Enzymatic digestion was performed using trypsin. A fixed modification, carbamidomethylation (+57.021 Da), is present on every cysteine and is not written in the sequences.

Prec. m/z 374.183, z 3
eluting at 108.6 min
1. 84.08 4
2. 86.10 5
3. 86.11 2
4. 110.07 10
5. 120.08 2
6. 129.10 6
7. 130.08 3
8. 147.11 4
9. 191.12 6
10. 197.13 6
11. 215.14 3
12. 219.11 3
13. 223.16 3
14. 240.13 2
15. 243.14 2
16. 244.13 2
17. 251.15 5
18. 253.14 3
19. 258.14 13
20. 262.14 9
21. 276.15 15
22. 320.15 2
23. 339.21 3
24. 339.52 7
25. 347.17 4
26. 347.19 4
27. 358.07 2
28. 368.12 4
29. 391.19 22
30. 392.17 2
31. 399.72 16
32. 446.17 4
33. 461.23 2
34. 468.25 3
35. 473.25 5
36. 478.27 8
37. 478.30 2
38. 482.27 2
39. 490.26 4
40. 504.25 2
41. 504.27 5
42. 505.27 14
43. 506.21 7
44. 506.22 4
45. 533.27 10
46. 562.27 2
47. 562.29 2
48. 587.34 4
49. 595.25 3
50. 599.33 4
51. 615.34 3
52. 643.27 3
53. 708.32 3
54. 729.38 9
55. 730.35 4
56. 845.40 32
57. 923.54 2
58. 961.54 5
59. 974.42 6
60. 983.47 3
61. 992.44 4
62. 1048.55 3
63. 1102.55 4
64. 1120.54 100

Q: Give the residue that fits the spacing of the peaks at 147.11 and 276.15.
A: Delta = 129.04; match: glutamate (E) (residue mass 129.04).

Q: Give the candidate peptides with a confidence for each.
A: HLNLHDDEK
Probability correct: 0.99
Could also be: -

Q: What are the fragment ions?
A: 147.11 = y1 | 276.15 = y2 | 506.21 = y4 | 643.27 = y5 | 983.47 = y8 | 251.15 = b2 | 478.27 = b4 | 615.34 = b5 | 730.35 = b6 | 845.40 = b7 | 974.42 = b8 | 129.10 = y1-H2O | 130.08 = y1-NH3 | 258.14 = y2-H2O | 223.16 = a2 | 368.12 = internal HDD | 86.10 = immonium L/I | 110.07 = immonium H

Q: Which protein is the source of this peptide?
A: Chaperonin GroEL (groEL, P42383, Helicobacter pylori), residues 426 to 434.

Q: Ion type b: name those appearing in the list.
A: b2, b4, b5, b6, b7 and b8.

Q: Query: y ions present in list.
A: y1, y2, y4, y5 and y8.

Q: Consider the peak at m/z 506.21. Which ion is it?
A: m/z 506.21: y4, the last 4 residues (DDEK), charge 1+.